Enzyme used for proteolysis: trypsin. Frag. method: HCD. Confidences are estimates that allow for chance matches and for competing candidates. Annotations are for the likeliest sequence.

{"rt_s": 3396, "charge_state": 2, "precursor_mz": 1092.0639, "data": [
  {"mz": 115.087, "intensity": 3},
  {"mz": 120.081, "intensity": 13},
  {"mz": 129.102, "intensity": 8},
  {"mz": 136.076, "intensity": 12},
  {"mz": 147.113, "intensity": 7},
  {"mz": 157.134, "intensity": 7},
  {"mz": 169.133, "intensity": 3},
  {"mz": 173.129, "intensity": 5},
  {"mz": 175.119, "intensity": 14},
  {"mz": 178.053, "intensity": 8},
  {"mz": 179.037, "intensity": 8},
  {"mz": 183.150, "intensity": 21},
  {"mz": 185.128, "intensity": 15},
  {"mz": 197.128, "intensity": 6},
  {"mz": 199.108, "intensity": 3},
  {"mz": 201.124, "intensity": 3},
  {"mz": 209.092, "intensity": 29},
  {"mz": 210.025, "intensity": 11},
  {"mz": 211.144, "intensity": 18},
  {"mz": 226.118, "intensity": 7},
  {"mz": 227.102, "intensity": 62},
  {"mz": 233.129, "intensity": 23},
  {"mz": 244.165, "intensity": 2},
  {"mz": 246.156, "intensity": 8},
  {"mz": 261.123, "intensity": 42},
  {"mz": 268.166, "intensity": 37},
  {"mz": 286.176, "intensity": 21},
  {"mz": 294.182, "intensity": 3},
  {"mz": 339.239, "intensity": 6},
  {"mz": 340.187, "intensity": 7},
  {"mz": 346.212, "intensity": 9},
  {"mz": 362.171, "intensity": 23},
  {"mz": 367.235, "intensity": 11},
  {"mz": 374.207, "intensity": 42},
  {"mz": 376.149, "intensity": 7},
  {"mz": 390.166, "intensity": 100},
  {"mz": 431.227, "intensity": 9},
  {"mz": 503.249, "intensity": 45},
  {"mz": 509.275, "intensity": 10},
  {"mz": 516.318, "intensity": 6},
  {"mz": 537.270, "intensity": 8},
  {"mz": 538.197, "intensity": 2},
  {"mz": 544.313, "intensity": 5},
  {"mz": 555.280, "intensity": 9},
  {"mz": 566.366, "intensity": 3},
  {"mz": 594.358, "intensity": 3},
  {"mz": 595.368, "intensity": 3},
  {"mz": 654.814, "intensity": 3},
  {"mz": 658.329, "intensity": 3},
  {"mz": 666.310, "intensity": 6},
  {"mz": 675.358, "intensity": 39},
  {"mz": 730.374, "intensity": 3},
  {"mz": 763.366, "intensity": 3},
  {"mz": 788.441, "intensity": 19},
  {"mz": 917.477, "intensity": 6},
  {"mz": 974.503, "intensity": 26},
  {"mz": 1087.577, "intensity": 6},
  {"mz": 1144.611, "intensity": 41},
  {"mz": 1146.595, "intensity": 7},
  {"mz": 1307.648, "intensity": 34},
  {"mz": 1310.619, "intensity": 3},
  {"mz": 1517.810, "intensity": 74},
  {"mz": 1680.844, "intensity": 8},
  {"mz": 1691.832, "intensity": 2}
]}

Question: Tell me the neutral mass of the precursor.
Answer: Neutral mass = 2 × (m/z − 1.00728) = 2182.113 Da.

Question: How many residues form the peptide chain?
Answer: It has 19 residues.

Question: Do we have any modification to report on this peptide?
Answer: The answer is yes: acetylation on the N-terminus.

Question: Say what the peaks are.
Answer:
y1	175.12
y2	246.16
y6	675.36
y7	788.44
y8	917.48
y9	974.50
y11	1144.61
y14	1517.81
b2	227.10
b3	390.17
b4	503.25
b5	666.31
b6	763.37
y6-NH3	658.33
b2-H2O	209.09
a2	199.11
a3	362.17
internal-PL-CO	183.15
internal-PL	211.14
internal-PQ	226.12
internal-PY-CO	233.13
internal-PY	261.12
internal-ELP	340.19
internal-PYL	374.21
internal-PLYG	431.23
internal-PYLY	537.27
internal-PLYGL	544.31
F immonium	120.08
Y immonium	136.08

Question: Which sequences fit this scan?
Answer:
  [Acetyl]-SPYLYPLYGLGELPQGFAR: confident